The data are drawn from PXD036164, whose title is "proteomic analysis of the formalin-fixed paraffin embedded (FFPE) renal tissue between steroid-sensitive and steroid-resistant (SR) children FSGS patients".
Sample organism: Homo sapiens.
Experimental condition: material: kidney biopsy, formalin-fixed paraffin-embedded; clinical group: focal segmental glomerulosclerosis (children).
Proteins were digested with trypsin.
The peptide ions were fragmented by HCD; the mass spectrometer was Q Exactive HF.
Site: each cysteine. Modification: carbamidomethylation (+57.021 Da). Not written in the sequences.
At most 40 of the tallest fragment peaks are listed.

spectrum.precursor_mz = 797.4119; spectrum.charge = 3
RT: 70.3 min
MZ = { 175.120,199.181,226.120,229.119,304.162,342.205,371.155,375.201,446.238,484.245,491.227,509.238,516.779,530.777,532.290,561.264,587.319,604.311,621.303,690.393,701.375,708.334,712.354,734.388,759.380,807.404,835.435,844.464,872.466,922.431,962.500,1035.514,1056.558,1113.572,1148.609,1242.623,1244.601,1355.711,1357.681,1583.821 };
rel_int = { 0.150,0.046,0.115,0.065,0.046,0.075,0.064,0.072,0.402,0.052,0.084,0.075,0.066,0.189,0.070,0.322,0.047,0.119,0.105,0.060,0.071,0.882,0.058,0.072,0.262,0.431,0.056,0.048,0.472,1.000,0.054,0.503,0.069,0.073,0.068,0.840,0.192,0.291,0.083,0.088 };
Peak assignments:
175.12: y(1)
226.12: PQ internal
229.12: LD internal
304.16: y(2)
342.21: ILD internal
371.16: PSGE internal
375.20: y(3)
446.24: y(4)
484.25: PSGEI internal
491.23: b(5)-H2O
509.24: b(5)
561.26: y(5)
604.31: b(6)-H2O
690.39: PQTIHL internal
708.33: y(6)
759.38: b(7)
807.40: y(7)
872.47: b(8)
922.43: y(8)
1035.51: y(9)
1056.56: b(10)
1113.57: b(11)
1148.61: y(10)
1242.62: b(12)
1355.71: b(13)
1583.82: b(15)
ID: (pyro)-QAPQTIHLPSGEILDVFDAAER - 99%
PTMs: cyclisation to pyroglutamate on the N-terminus; Molecular formula: C106H164N28O35; Theoretical neutral mass: 2389.1914 Da; Cleavages seen: 15 of 21; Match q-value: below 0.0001; Protein match: Cytoplasmic aconitate hydratase (ACO1, P21399); Protein positions: 737-758; Order taken from the database: Q1-T5, I6-H7, P9-S10